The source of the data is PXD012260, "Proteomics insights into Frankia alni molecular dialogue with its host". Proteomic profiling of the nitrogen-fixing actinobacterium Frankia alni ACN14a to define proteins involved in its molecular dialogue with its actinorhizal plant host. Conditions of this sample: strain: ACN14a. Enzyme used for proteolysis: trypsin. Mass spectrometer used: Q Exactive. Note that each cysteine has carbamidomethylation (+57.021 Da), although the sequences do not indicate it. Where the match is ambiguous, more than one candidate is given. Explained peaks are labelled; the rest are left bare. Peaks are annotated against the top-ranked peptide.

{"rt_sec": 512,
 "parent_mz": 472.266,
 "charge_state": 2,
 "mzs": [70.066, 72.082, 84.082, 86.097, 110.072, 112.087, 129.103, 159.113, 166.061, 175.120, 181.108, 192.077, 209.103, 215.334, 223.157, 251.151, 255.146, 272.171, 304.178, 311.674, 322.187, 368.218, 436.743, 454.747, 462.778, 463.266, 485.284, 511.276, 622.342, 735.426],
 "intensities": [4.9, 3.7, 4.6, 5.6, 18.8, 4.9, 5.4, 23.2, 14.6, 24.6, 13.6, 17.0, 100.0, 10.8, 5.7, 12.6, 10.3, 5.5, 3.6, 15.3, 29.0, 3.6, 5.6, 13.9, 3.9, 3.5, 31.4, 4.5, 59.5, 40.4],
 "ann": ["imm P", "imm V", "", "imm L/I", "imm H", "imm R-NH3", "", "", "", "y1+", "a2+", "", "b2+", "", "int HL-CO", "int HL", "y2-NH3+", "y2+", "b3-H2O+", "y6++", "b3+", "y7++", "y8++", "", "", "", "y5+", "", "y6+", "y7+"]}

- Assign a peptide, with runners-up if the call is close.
  AHLHGGVPR 99%

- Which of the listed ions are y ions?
  y1, y2, y5, y6, y7 and y8.

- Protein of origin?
  site-specific DNA-methyltransferase (adenine-specific) (FRAAL4992, Q0RFV7), residues 481 to 489.

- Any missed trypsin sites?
  Zero.